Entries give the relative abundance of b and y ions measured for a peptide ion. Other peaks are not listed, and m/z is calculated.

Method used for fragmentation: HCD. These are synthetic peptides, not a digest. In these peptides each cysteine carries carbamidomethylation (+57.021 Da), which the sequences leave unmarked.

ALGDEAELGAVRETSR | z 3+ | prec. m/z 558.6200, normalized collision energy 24
<pre>
pic 185.1284 intensité 11 "b2"
pic 242.1499 intensité 1 "b3"
pic 357.1768 intensité 1 "b4"
pic 363.1987 intensité 1 "y3"
pic 409.7276 intensité 1 "y7++"
pic 438.2383 intensité 1 "y8++"
pic 486.2195 intensité 1 "b5"
pic 494.7803 intensité 2 "y9++"
pic 557.2566 intensité 1 "b6"
pic 559.3016 intensité 6 "y10++"
pic 594.8202 intensité 8 "y11++"
pic 659.3415 intensité 9 "y12++"
pic 716.8550 intensité 8 "y13++"
pic 745.3657 intensité 100 "y14++"
pic 750.3704 intensité 1 "b15++"
pic 799.3832 intensité 1 "b8"
pic 801.9077 intensité 1 "y15++"
</pre>

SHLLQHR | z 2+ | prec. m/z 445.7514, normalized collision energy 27
<pre>
pic 175.1190 intensité 12 "y1"
pic 225.0982 intensité 84 "b2"
pic 312.1779 intensité 7 "y2"
pic 333.7059 intensité 1 "y5++"
pic 338.1823 intensité 32 "b3"
pic 358.6956 intensité 1 "b6++"
pic 402.2354 intensité 31 "y6++"
pic 440.2365 intensité 16 "y3"
pic 451.2664 intensité 4 "b4"
pic 553.3205 intensité 56 "y4"
pic 579.3250 intensité 3 "b5"
pic 666.4045 intensité 100 "y5"
pic 716.3839 intensité 2 "b6"
pic 803.4635 intensité 1 "y6"
</pre>

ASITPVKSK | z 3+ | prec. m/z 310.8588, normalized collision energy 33
<pre>
pic 147.1128 intensité 57 "y1"
pic 159.0764 intensité 20 "b2"
pic 234.1448 intensité 68 "y2"
pic 279.6841 intensité 63 "y5++"
pic 330.2080 intensité 6 "y6++"
pic 362.2398 intensité 100 "y3"
pic 430.2660 intensité 11 "y8++"
pic 461.3082 intensité 42 "y4"
pic 558.3610 intensité 86 "y5"
pic 659.4086 intensité 36 "y6"
</pre>

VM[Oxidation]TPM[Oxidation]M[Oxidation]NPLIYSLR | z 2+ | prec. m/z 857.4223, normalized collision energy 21
<pre>
pic 175.1190 intensité 7 "y1"
pic 247.1111 intensité 26 "b2"
pic 288.2030 intensité 4 "y2"
pic 348.1588 intensité 28 "b3"
pic 375.2350 intensité 21 "y3"
pic 538.2984 intensité 44 "y4"
pic 592.2469 intensité 1 "b5"
pic 635.3201 intensité 2 "y10++"
pic 651.3824 intensité 9 "y5"
pic 683.8465 intensité 100 "y11++"
pic 734.3704 intensité 100 "y12++"
pic 739.2823 intensité 2 "b6"
pic 764.4665 intensité 1 "y6"
pic 807.8881 intensité 8 "y13++"
pic 853.3253 intensité 8 "b7"
pic 861.5193 intensité 18 "y7"
pic 950.3781 intensité 1 "b8"
pic 975.5622 intensité 4 "y8"
pic 1063.4620 intensité 4 "b9"
pic 1122.5975 intensité 3 "y9"
pic 1176.5461 intensité 17 "b10"
pic 1269.6329 intensité 2 "y10"
pic 1339.6095 intensité 6 "b11"
pic 1366.6858 intensité 25 "y11"
pic 1426.6415 intensité 1 "b12"
pic 1467.7334 intensité 15 "y12"
pic 1539.7256 intensité 1 "b13"
</pre>

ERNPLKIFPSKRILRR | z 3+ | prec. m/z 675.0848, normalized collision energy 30
<pre>
pic 175.1190 intensité 100 "y1"
pic 286.1510 intensité 16 "b2"
pic 400.1939 intensité 15 "b3"
pic 513.3382 intensité 5 "y8++"
pic 557.3882 intensité 3 "y4"
pic 586.8724 intensité 5 "y9++"
pic 643.4144 intensité 6 "y10++"
pic 707.4619 intensité 5 "y11++"
pic 733.9332 intensité 5 "b12++"
pic 812.5303 intensité 19 "y13++"
pic 869.5518 intensité 15 "y14++"
pic 925.0677 intensité 58 "b15++"
pic 998.5782 intensité 4 "b8"
</pre>

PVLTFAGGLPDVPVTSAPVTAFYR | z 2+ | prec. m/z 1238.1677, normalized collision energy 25
<pre>
pic 175.1190 intensité 5 "y1"
pic 197.1284 intensité 6 "b2"
pic 310.2125 intensité 11 "b3"
pic 338.1823 intensité 6 "y2"
pic 411.2602 intensité 13 "b4"
pic 485.2507 intensité 9 "y3"
pic 556.2878 intensité 6 "y4"
pic 558.3286 intensité 12 "b5"
pic 629.3657 intensité 24 "b6"
pic 657.3355 intensité 8 "y5"
pic 686.3872 intensité 7 "b7"
pic 743.4086 intensité 30 "b8"
pic 756.4039 intensité 1 "y6"
pic 810.4250 intensité 3 "y15++"
pic 853.4567 intensité 27 "y7"
pic 856.4927 intensité 100 "b9"
pic 866.9670 intensité 1 "y16++"
pic 923.9885 intensité 1 "y18++"
pic 924.4938 intensité 7 "y8"
pic 953.5455 intensité 2 "b10"
pic 959.5071 intensité 1 "y19++"
pic 1011.5258 intensité 5 "y9"
pic 1033.0413 intensité 1 "y20++"
pic 1068.5724 intensité 7 "b11"
pic 1083.5652 intensité 1 "y21++"
pic 1112.5735 intensité 7 "y10"
pic 1140.1072 intensité 1 "y22++"
pic 1167.6409 intensité 26 "b12"
pic 1211.6418 intensité 1 "y11"
pic 1264.6936 intensité 1 "b13"
pic 1308.6947 intensité 56 "y12"
pic 1363.7620 intensité 3 "b14"
pic 1407.7631 intensité 8 "y13"
pic 1464.8097 intensité 1 "b15"
pic 1522.7900 intensité 2 "y14"
pic 1551.8417 intensité 1 "b16"
pic 1619.8428 intensité 75 "y15"
pic 1622.8788 intensité 3 "b17"
pic 1732.9269 intensité 3 "y16"
pic 1789.9484 intensité 4 "y17"
pic 1819.0000 intensité 1 "b19"
pic 1846.9697 intensité 7 "y18"
pic 1918.0068 intensité 4 "y19"
pic 1991.0848 intensité 1 "b21"
</pre>

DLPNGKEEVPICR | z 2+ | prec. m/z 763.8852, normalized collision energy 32
<pre>
pic 175.1190 intensité 10 "y1"
pic 229.1183 intensité 4 "b2"
pic 326.1711 intensité 1 "b3"
pic 335.1496 intensité 3 "y2"
pic 448.2337 intensité 2 "y3"
pic 497.2354 intensité 1 "b5"
pic 515.7711 intensité 4 "y8++"
pic 544.2819 intensité 7 "y9++"
pic 545.2864 intensité 54 "y4"
pic 601.3033 intensité 11 "y10++"
pic 625.3304 intensité 1 "b6"
pic 644.3549 intensité 18 "y5"
pic 649.8297 intensité 100 "y11++"
pic 706.3718 intensité 16 "y12++"
pic 754.3730 intensité 16 "b7"
pic 773.3975 intensité 21 "y6"
pic 883.4156 intensité 2 "b8"
pic 902.4400 intensité 39 "y7"
pic 982.4840 intensité 2 "b9"
pic 1030.5350 intensité 7 "y8"
pic 1087.5564 intensité 18 "y9"
pic 1201.5994 intensité 10 "y10"
pic 1298.6521 intensité 9 "y11"
</pre>

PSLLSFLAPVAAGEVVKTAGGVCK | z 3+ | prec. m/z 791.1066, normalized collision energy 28
<pre>
pic 147.1128 intensité 3 "y1"
pic 185.0921 intensité 23 "b2"
pic 298.1761 intensité 60 "b3"
pic 307.1435 intensité 11 "y2"
pic 406.2119 intensité 1 "y3"
pic 410.7209 intensité 1 "y8++"
pic 411.2602 intensité 39 "b4"
pic 460.2551 intensité 2 "y9++"
pic 463.2333 intensité 1 "y4"
pic 498.2922 intensité 18 "b5"
pic 509.7893 intensité 3 "y10++"
pic 520.2548 intensité 5 "y5"
pic 574.3106 intensité 1 "y11++"
pic 591.2919 intensité 3 "y6"
pic 602.8214 intensité 4 "y12++"
pic 638.3399 intensité 5 "y13++"
pic 645.3607 intensité 14 "b6"
pic 673.8585 intensité 7 "y14++"
pic 692.3396 intensité 9 "y7"
pic 723.3927 intensité 3 "y15++"
pic 758.4447 intensité 13 "b7"
pic 771.9191 intensité 100 "y16++"
pic 807.4376 intensité 81 "y17++"
pic 820.4346 intensité 9 "y8"
pic 829.4818 intensité 14 "b8"
pic 863.9797 intensité 48 "y18++"
pic 919.5030 intensité 8 "y9"
pic 937.5139 intensité 35 "y19++"
pic 981.0298 intensité 67 "y20++"
pic 1018.5714 intensité 4 "y10"
pic 1025.6030 intensité 1 "b10"
pic 1037.5719 intensité 21 "y21++"
pic 1094.1139 intensité 8 "y22++"
pic 1096.6401 intensité 1 "b11"
pic 1137.6300 intensité 6 "y23++"
pic 1147.6140 intensité 2 "y11"
pic 1204.6354 intensité 8 "y12"
pic 1275.6726 intensité 5 "y13"
pic 1346.7097 intensité 3 "y14"
pic 1353.7413 intensité 1 "b14"
pic 1445.7781 intensité 1 "y15"
pic 1542.8308 intensité 8 "y16"
pic 1613.8679 intensité 1 "y17"
</pre>

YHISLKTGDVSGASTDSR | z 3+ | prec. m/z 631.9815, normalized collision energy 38
<pre>
pic 175.1190 intensité 10 "y1"
pic 262.1510 intensité 84 "y2"
pic 301.1295 intensité 100 "b2"
pic 377.1779 intensité 4 "y3"
pic 414.2136 intensité 22 "b3"
pic 422.2398 intensité 1 "b7++"
pic 450.7505 intensité 1 "b8++"
pic 478.2256 intensité 5 "y4"
pic 501.2456 intensité 6 "b4"
pic 508.2640 intensité 3 "b9++"
pic 565.2576 intensité 17 "y5"
pic 614.3297 intensité 5 "b5"
pic 636.2947 intensité 10 "y6"
pic 640.8075 intensité 6 "y13++"
pic 693.3162 intensité 34 "y7"
pic 697.3495 intensité 1 "y14++"
pic 740.8655 intensité 2 "y15++"
pic 742.4246 intensité 1 "b6"
pic 780.3483 intensité 55 "y8"
pic 797.4076 intensité 1 "y16++"
pic 879.4166 intensité 19 "y9"
pic 900.4938 intensité 1 "b8"
pic 994.4436 intensité 5 "y10"
pic 1015.5208 intensité 2 "b9"
pic 1051.4651 intensité 17 "y11"
pic 1152.5127 intensité 22 "y12"
pic 1280.6077 intensité 3 "y13"
</pre>

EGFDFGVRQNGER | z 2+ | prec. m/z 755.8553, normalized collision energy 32
<pre>
pic 175.1190 intensité 17 "y1"
pic 187.0713 intensité 3 "b2"
pic 304.1616 intensité 1 "y2"
pic 334.1397 intensité 1 "b3"
pic 361.1830 intensité 3 "y3"
pic 380.1964 intensité 1 "y6++"
pic 429.7307 intensité 1 "y7++"
pic 449.1667 intensité 3 "b4"
pic 458.2414 intensité 2 "y8++"
pic 475.2259 intensité 3 "y4"
pic 531.7756 intensité 100 "y9++"
pic 589.2891 intensité 3 "y10++"
pic 596.2351 intensité 1 "b5"
pic 603.2845 intensité 7 "y5"
pic 604.2782 intensité 1 "b11++"
pic 653.2566 intensité 1 "b6"
pic 662.8233 intensité 2 "y11++"
pic 691.3340 intensité 26 "y12++"
pic 752.3250 intensité 1 "b7"
pic 759.3856 intensité 1 "y6"
pic 908.4261 intensité 2 "b8"
pic 1150.5276 intensité 1 "b10"
pic 1207.5491 intensité 1 "b11"
pic 1336.5917 intensité 8 "b12"
</pre>

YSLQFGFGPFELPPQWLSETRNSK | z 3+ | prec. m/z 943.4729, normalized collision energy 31
<pre>
pic 147.1128 intensité 2 "y1"
pic 234.1448 intensité 2 "y2"
pic 251.1026 intensité 21 "b2"
pic 348.1878 intensité 2 "y3"
pic 364.1867 intensité 4 "b3"
pic 411.2092 intensité 2 "y7++"
pic 467.7513 intensité 2 "y8++"
pic 492.2453 intensité 10 "b4"
pic 504.2889 intensité 3 "y4"
pic 560.7909 intensité 2 "y9++"
pic 605.3365 intensité 13 "y5"
pic 624.8202 intensité 3 "y10++"
pic 639.3137 intensité 5 "b5"
pic 673.3466 intensité 17 "y11++"
pic 696.3351 intensité 2 "b6"
pic 721.8730 intensité 100 "y12++"
pic 734.3792 intensité 5 "y6"
pic 778.4150 intensité 5 "y13++"
pic 821.4112 intensité 23 "y7"
pic 842.9363 intensité 2 "y14++"
pic 843.4036 intensité 3 "b7"
pic 900.4250 intensité 3 "b8"
pic 916.4705 intensité 2 "y15++"
pic 934.4952 intensité 14 "y8"
pic 964.9969 intensité 8 "y16++"
pic 993.5076 intensité 13 "y17++"
pic 1067.0419 intensité 3 "y18++"
pic 1095.5526 intensité 10 "y19++"
pic 1120.5746 intensité 16 "y9"
pic 1144.5463 intensité 1 "b10"
pic 1169.0868 intensité 7 "y20++"
pic 1233.1161 intensité 1 "y21++"
pic 1248.6332 intensité 4 "y10"
pic 1273.5887 intensité 2 "b11"
pic 1345.6859 intensité 25 "y11"
pic 1386.6729 intensité 1 "b12"
pic 1442.7386 intensité 94 "y12"
pic 1555.8228 intensité 8 "y13"
pic 1684.8654 intensité 2 "y14"
</pre>

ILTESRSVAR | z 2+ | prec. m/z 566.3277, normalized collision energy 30
<pre>
pic 175.1190 intensité 100 "y1"
pic 227.1754 intensité 37 "b2"
pic 246.1561 intensité 4 "y2"
pic 328.2231 intensité 5 "b3"
pic 338.1985 intensité 61 "y6++"
pic 345.2245 intensité 3 "y3"
pic 432.2565 intensité 15 "y4"
pic 443.7533 intensité 8 "b8++"
pic 453.2436 intensité 17 "y8++"
pic 509.7856 intensité 17 "y9++"
pic 675.3896 intensité 4 "y6"
pic 886.4993 intensité 12 "b8"
pic 905.4799 intensité 8 "y8"
pic 957.5364 intensité 54 "b9"
</pre>

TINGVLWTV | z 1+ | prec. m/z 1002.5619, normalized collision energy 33
<pre>
pic 215.1390 intensité 54 "b2"
pic 219.1339 intensité 18 "y2"
pic 329.1819 intensité 22 "b3"
pic 386.2034 intensité 100 "b4"
pic 405.2133 intensité 13 "y3"
pic 485.2718 intensité 37 "b5"
pic 598.3559 intensité 15 "b6"
pic 784.4352 intensité 14 "b7"
pic 885.4828 intensité 16 "b8"
</pre>

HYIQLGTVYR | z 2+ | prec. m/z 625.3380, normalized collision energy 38
<pre>
pic 175.1190 intensité 27 "y1"
pic 301.1295 intensité 100 "b2"
pic 338.1823 intensité 8 "y2"
pic 407.2163 intensité 1 "b7++"
pic 414.2136 intensité 12 "b3"
pic 437.2507 intensité 6 "y3"
pic 538.2984 intensité 4 "y4"
pic 542.2722 intensité 6 "b4"
pic 595.3198 intensité 25 "y5"
pic 655.3562 intensité 2 "b5"
pic 708.4039 intensité 22 "y6"
pic 712.3777 intensité 1 "b6"
pic 813.4254 intensité 1 "b7"
pic 836.4625 intensité 37 "y7"
pic 949.5466 intensité 71 "y8"
pic 1112.6099 intensité 43 "y9"
</pre>